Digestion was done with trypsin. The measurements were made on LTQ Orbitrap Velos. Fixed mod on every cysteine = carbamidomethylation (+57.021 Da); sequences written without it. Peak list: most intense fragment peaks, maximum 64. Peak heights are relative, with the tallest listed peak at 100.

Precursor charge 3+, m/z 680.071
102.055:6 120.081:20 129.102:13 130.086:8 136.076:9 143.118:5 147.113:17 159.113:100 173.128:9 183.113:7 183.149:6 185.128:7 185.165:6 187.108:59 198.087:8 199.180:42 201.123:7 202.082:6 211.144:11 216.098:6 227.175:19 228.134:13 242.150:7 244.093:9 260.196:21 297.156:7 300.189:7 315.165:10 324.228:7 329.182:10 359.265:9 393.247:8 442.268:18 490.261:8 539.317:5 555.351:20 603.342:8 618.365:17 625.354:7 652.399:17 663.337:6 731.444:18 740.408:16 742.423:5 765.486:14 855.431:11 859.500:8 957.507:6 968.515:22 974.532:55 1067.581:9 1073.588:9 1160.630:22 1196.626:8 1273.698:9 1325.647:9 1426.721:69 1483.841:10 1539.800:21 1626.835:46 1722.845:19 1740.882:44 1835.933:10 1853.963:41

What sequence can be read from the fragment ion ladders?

The 3+ precursor ion, m/z 680.071, has neutral mass 2037.191 Da.

The y-ion series, read from the C-terminus, with a start of 19.018 (water plus a proton):
y1 147.113: +128.095 = K
y2 260.196: +113.083 = L/I
y3 359.265: +99.069 = V
y5 618.365: +259.100 = a gap (could be C(+57.02) + V, or M + Q, in either order)
y6 731.444: +113.079 = L/I
y7 859.500: +128.056 = Q
y8 974.532: +115.032 = D
y9 1073.588: +99.056 = V
y10 1160.630: +87.042 = S
y11 1273.698: +113.068 = L/I
y13 1483.841: +210.143 = a gap (could be L/I + P, in either order)
From the last y ion up to MH+: 554.36 = a stretch that the mass alone does not identify

Starting from a proton (1.007), the b series reads from the N-terminus:
b2 227.175: +226.168 = tentatively L/I + L/I
b(n) 442.268: +215.093 = a gap (could be N + T, or Q + S, in either order)
b(n) 555.351: +113.083 = L/I
b(n) 652.399: +97.048 = P
b(n) 765.486: +113.087 = L/I

From these steps alone: [226.168][215.093]LPLLSVDQL[259.100]VLK. L = Leu or Ile.

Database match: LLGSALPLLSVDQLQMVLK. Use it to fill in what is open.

LL weighs 226.168, for the gap of 226.168.
GSA weighs 215.091, for the gap of 215.093.
QM weighs 259.099, for the gap of 259.100.
The whole peptide comes to 2037.191 Da, against 2037.191 measured.

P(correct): 99%
Identified fragments:
- 129.102: y1-H2O
- 130.086: y1-NH3
- 147.113: y1
- 198.087: GSA-H2O internal
- 199.180: a2
- 216.098: GSA internal
- 227.175: b2
- 260.196: y2
- 300.189: LSV internal
- 324.228: LPL internal
- 329.182: LGSA internal
- 359.265: y3
- 442.268: b5
- 555.351: b6
- 618.365: y5
- 625.354: PLLSVD internal
- 652.399: b7
- 731.444: y6
- 742.423: y13++
- 765.486: b8
- 859.500: y7
- 957.507: y8-NH3
- 974.532: y8
- 1073.588: y9
- 1160.630: y10
- 1273.698: y11
- 1483.841: y13